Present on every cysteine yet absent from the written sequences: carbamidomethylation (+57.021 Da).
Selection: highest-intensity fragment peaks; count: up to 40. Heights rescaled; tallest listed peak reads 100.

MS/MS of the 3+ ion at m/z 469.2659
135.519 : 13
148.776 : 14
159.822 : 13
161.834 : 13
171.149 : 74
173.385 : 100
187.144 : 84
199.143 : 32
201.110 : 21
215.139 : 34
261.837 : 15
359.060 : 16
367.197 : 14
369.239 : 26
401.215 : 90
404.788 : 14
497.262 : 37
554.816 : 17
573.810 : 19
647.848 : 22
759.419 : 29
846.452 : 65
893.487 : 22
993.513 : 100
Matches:
1) VVTLFSSQFHIK (90%)
Precursor mass error: -0.5 ppm; Cleavages seen: 5 of 11; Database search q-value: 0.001; Protein's organism: Ferrimicrobium acidiphilum; Measured neutral mass: 1404.776 Da; Order taken from the database: T3-L4, S7-H10, I11-K12
Identified fragments: 171.149 a2, 187.144 TL-CO internal, 199.143 b2, 215.139 TL internal, 497.262 y8^2, 573.810 b10^2, 759.419 y6, 846.452 y7, 993.513 y8

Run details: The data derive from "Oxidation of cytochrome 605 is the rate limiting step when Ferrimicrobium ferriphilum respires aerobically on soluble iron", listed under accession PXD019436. The sample was obtained from Ferrimicrobium acidiphilum DSM 19497. Conditions of this sample: strain: DSM 19497; material: cells. The proteins underwent trypsin digestion. Precursors were fragmented using HCD; instrument: Orbitrap Fusion.